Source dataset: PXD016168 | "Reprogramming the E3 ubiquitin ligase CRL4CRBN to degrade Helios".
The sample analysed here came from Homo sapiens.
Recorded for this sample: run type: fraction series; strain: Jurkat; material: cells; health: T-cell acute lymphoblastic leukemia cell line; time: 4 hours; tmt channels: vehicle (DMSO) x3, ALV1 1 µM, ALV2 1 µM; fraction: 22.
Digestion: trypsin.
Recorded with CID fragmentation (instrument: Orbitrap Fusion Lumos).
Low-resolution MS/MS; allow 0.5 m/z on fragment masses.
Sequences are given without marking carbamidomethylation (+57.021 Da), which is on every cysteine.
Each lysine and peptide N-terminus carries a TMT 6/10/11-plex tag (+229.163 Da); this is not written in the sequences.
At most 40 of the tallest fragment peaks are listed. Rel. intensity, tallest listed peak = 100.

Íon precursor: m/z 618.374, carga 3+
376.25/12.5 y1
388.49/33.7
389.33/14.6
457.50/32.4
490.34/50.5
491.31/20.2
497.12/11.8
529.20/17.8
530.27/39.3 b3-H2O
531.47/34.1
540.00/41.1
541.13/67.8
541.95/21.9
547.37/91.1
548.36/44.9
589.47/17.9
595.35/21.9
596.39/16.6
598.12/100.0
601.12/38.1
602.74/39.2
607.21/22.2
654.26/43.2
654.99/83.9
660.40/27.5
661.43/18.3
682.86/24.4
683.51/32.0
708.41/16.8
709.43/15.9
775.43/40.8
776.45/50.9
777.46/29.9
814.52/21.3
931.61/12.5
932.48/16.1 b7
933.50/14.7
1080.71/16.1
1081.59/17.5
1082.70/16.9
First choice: NFGLIASFLERK
Reliability: probable
Other contenders: n/a
Modifications: only the fixed ones; Molecular formula: C81[13C]8H143N19[15N]2O21; Matched intensity: 5%; Protein: Nuclear receptor corepressor 2 (NCOR2, Q9Y618); Taxon: Homo sapiens; Neutral mass: 1852.100 Da